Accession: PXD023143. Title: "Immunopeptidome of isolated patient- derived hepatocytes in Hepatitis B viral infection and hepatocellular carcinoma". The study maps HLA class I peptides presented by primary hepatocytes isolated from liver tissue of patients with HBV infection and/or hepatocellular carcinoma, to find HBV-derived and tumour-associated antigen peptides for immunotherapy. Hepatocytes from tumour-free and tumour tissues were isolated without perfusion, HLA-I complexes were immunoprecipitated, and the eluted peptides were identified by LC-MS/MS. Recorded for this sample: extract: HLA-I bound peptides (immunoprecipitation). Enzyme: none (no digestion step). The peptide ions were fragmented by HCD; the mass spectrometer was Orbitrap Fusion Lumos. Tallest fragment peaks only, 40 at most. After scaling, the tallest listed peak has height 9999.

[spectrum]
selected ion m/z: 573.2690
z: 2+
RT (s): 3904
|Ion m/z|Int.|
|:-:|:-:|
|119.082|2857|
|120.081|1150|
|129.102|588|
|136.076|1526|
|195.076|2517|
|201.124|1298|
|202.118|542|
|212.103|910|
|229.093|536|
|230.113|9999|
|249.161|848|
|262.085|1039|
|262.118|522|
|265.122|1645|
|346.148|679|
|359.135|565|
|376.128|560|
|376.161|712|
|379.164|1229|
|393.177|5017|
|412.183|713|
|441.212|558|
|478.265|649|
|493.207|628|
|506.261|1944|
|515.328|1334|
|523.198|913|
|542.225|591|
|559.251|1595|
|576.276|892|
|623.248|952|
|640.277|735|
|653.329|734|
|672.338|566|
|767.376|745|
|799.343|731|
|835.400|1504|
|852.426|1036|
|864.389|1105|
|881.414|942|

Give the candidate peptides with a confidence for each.
TQYIFNNM(+15.99)V
Assignment confidence: very high

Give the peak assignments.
{"265.12": "y2", "379.16": "y3", "493.21": "y4", "640.28": "y5", "230.11": "b2", "393.18": "b3", "506.26": "b4", "653.33": "b5", "767.38": "b6", "881.41": "b7", "201.12": "y2-CH4SO", "576.28": "y5-CH4SO", "623.25": "y5-NH3", "852.43": "y7-CH4SO", "212.10": "b2-H2O", "864.39": "b7-NH3", "202.12": "a2", "478.27": "a4", "229.09": "NN internal", "262.09": "NM(+15.99) internal", "262.12": "FN internal", "376.13": "NNM(+15.99) internal", "376.16": "FNN internal", "523.20": "FNNM(+15.99) internal", "120.08": "F immonium", "136.08": "Y immonium"}

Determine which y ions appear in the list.
y2, y3, y4 and y5.

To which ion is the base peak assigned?
The signal at m/z 230.113 is annotated b2: the first 2 residues (TQ), charge 1+.

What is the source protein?
Alpha-mannosidase 2 (MAN2A1, Q16706), residues 192 to 200.